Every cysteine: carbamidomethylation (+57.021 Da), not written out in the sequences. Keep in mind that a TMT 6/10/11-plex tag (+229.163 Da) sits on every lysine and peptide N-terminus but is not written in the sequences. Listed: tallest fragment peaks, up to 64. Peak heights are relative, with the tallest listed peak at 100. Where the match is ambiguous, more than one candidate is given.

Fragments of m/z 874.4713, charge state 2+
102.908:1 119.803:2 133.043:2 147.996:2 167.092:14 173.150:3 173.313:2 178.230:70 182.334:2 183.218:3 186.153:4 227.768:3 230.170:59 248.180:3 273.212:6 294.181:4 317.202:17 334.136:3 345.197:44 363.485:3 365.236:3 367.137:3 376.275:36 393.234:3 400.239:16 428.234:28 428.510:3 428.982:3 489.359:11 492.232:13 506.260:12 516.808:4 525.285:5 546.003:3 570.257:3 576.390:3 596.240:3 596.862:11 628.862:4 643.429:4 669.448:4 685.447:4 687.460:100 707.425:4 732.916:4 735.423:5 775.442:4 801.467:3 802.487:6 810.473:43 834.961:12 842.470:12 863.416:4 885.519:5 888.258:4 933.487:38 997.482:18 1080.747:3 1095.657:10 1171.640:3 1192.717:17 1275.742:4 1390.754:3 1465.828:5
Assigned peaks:
ion	m/z
y1 +K	376.275
y2 +L	489.359
y4 +PT	687.460
y5 +D	802.487
y9^2	628.862
b1 +D	345.197
b2 +M(ox)	492.232
y4-H2O	669.448
y5-NH3^2	393.234
y6-CH4SO	885.519
y8-CH4SO	1095.657
y9-CH4SO	1192.717
y9-CH4SO^2	596.862
b2-CH4SO	428.234
b3-CH4SO	525.285
b5-CH4SO	735.423
b7-CH4SO	997.482
a1	317.202
precursor-CH4SO^2	842.470
int(PPLM(ox)D)	570.257
cleaved tag	230.170
Peptide: DM(ox)PPLM(ox)DPTLK
Assignment confidence: 99%
Modifications: oxidation on M2 and oxidation on M6
Explained intensity: 56%
Cleavages seen: 6 of 10
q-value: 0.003
Protein: glutathione transferase (Gstt3, A0A8I6GKZ0)
Position in protein: 276-286
Species: Rattus norvegicus
Precursor neutral mass: 1746.928 Da
Residues the ladder does not order: P3-M6, P8-T9

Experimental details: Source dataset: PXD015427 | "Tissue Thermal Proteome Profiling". The specimen is from Rattus norvegicus. Peptides were generated by digestion with trypsin. Spectra were acquired by HCD fragmentation; the instrument was Q Exactive.